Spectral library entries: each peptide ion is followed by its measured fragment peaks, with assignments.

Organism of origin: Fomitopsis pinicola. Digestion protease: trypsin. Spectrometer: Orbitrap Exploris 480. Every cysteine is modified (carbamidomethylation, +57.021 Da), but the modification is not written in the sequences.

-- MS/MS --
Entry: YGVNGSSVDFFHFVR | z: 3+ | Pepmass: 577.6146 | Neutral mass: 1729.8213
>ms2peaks
    120.081;14 immonium F
    129.102;22
    136.076;56 immonium Y
    148.075;4
    149.045;16
    159.115;4
    167.056;15
    171.114;3
    172.073;5
    174.454;5
    175.119;21 y1
    185.092;5
    193.097;7 a2
    197.364;4
    213.087;7
    214.084;4
    214.119;5
    221.089;31 b2
    224.799;3
    225.044;6
    226.551;62
    228.540;4
    239.095;32
    241.094;4
    279.662;6 y4^2
    281.051;9
    285.011;25
    299.061;30
    344.976;4
    355.069;100
    357.068;8
    400.987;8
    415.037;12
    418.996;12
    421.258;9 y3
    443.223;4
    464.103;3
    484.239;7 y7^2
    519.312;6
    527.822;77
    533.779;5 y8^2
    540.032;4
    558.321;14 y4
    585.332;6
    633.860;35
    649.326;4 y11^2
    689.322;6
    705.383;11 y5
    706.354;8 y12^2
    718.919;4
    762.335;16
    763.352;4
    852.454;16 y6
    898.562;4
    932.443;28
    967.479;29 y7
    1017.517;5
    1018.554;5
    1066.554;7 y8
    1153.581;6 y9
    1297.647;4 y11
Confidence in the match: 99%

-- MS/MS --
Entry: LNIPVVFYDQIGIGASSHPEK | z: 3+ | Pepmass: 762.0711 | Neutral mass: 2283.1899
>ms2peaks
    120.081;4 immonium F
    121.897;3
    136.076;7 immonium Y
    143.118;7
    147.113;4 y1
    169.134;17 internal-PV-28
    183.113;9
    197.128;26 internal-PV
    200.139;14 a2
    211.108;17 b2-17
    226.544;76
    226.576;8
    228.134;100 b2
    247.143;3 internal-VF
    270.108;3
    296.197;21 internal-PVV
    307.057;3
    311.138;3 internal-FY
    315.011;3
    341.219;5 b3
    344.195;3
    371.158;3
    373.208;13 y3
    415.275;5
    443.265;5 internal-PVVF
    492.256;4 y4-18
    510.265;5 y4
    606.327;4 internal-PVVFY
    610.299;5
    649.669;3
    684.324;4 y6
    721.357;8 internal-PVVFYD
    755.364;7 y7
    812.397;27 y8
    825.404;4
    849.420;7
    925.477;6 y9
    962.501;5
    963.499;5 y18-18^2
    972.493;11 y18^2
    973.007;11
    982.495;40 y10
    1019.520;4
    1042.476;5
    1060.501;4
    1095.576;11 y11
    1189.539;9
    1206.623;4 y12-17
    1224.624;4
    1302.619;4
    1338.653;9 y13
    1501.735;9 y14
    1502.747;12 y14 iso1
    1648.805;8 y15
    1649.804;11 y15 iso1
    1650.845;4
Confidence in the match: 99%

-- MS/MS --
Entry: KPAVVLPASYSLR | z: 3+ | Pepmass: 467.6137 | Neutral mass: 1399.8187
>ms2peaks
    120.081;100
    129.103;27
    136.075;34 immonium Y
    140.683;10
    141.102;15
    143.062;9
    159.075;10
    169.098;13
    175.119;24 y1
    201.124;20
    219.150;12
    226.536;68
    226.568;47
    244.167;14
    299.576;9
    316.162;11
    375.236;12 y3
    388.203;11
    428.504;12
    495.329;35 b5
    519.279;11
    538.304;12 y4
    573.287;12
    608.412;41 b6
    625.330;38 y5
    696.370;22 y6
    762.353;9
    793.420;40 y7
Confidence in the match: 99%

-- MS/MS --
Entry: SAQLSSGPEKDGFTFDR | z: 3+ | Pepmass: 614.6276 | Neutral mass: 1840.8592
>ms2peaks
    120.081;13 immonium F
    129.102;13
    131.082;30 a2
    136.076;54
    159.077;17 b2
    175.119;34 y1
    183.113;11 internal-LS-18
    185.165;19
    192.851;8
    197.130;10
    201.125;36 internal-LS
    214.155;8
    223.109;11
    226.544;100
    226.574;11
    287.137;8 b3
    361.183;11
    524.249;19
    538.259;8 y4
    588.329;9
    606.292;11 y10^2
    634.797;10 y11^2
    637.322;12
    678.319;15 y12^2
    721.830;35 y13^2
    742.354;20 y6
    752.357;15
    773.444;15
    778.371;20 y14^2
    833.880;16 y15-17^2
    834.395;10 b16^2
    839.389;40 b9-18
    857.386;22 b9
    902.506;8
    985.463;10 y8
    1002.452;55
    1016.538;19
    1287.373;10
Confidence in the match: 99%

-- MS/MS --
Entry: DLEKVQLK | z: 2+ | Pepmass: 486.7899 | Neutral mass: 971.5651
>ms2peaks
    120.081;11
    129.102;45 y1-18
    130.086;17 y1-17
    131.117;17
    147.113;27 y1
    175.119;17
    183.114;5
    200.139;17
    201.123;100 a2
    201.146;5
    215.140;4
    225.124;5
    226.531;12
    226.563;26
    228.134;39
    229.117;18 b2
    240.135;10
    242.150;10
    242.184;5 y2-18
    258.142;5
    260.197;36 y2
    274.187;59
    277.952;5
    277.988;10
    285.136;9
    290.146;10
    308.936;4
    309.962;5
    322.116;4
    334.953;5
    339.203;3 internal-EKV-18
    341.218;17 internal-VQL
    349.968;6
    357.214;4 internal-EKV
    357.977;4
    363.729;10 y6-18^2
    370.248;4
    371.228;6 y3-17
    388.257;7 y3
    398.854;4
    409.003;4
    429.275;9 y7^2
    434.270;5
    447.013;4
    449.971;56
    450.247;6
    466.998;87
    467.971;4
    468.277;4
    468.944;7
    469.308;5
    470.301;4 y4-17
    478.275;9 prec-17^2
    478.766;4
    484.997;16
    518.258;7
    567.306;5 b5-18
    585.326;5 b5
    615.417;19 y5
    616.411;4
    713.374;6 b6
    726.458;5
    730.336;27
    744.460;37 y6
Confidence in the match: 99%